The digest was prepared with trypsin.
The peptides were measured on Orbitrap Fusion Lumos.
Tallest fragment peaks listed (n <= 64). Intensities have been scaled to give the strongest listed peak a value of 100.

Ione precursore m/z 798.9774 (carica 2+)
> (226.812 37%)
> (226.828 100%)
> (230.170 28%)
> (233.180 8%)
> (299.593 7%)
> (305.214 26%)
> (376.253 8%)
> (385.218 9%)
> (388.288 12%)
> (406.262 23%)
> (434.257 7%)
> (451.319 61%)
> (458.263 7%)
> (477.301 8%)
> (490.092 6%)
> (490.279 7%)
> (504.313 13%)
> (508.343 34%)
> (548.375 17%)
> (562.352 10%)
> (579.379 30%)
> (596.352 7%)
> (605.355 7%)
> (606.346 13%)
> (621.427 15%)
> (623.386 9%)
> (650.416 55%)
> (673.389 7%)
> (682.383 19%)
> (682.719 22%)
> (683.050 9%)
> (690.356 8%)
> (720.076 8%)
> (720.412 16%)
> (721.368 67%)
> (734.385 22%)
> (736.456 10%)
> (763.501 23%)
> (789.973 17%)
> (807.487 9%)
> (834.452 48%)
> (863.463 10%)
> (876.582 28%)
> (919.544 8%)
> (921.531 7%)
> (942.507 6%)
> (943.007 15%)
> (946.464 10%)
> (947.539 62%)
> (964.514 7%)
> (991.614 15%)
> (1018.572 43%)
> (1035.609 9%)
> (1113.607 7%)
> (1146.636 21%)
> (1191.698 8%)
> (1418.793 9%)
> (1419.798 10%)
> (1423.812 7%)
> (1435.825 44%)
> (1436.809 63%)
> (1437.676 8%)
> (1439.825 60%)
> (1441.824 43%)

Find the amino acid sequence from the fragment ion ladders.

A neutral mass of 1595.940 Da follows from the precursor at m/z 798.9774 with charge 2+.

y ladder (C-terminus first), start = water + proton (19.018):
y1 451.319: +432.301 = K(+304.21)
y2 579.379: +128.060 = Q
y3 650.416: +71.037 = A
y4 763.501: +113.085 = L/I
y5 876.582: +113.081 = L/I
y6 991.614: +115.032 = D
y8 1191.698: +200.084 = a gap consistent with A + E
Remainder from the last y ion to MH+: 405.25 = T with the terminal +304.21

With a proton (1.007) as the starting point, the b ladder from the N-terminus reads:
b1 406.262: +405.255 = T with the terminal +304.21
b2 477.301: +71.039 = A
b3 606.346: +129.045 = E
b4 721.368: +115.022 = D
b5 834.452: +113.084 = L/I
b6 947.539: +113.087 = L/I
b7 1018.572: +71.033 = A
b8 1146.636: +128.064 = Q
Gap between the last b ion and the whole peptide (MH+, less water): 432.30 = K(+304.21)

Calculated mass 1595.938 Da; matched peptide [+304.2071]-TAEDLLAQK[+304.2071]. Caveat: nothing in these steps tells L from I.

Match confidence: very strong, 99%
Marked peaks: 721.368 (b4), 947.539 (b6), 451.319 (y1), 650.416 (y3), 834.452 (b5), 1018.572 (b7), 579.379 (y2), 876.582 (y5), 305.214 (whole tag), 406.262 (b1), 763.501 (y4), 1146.636 (b8), 789.973 (parent-18^2+), 991.614 (y6), 606.346 (b3), 562.352 (y2-17), 477.301 (b2), 919.544 (a6), 1191.698 (y8), 596.352 (y8^2+)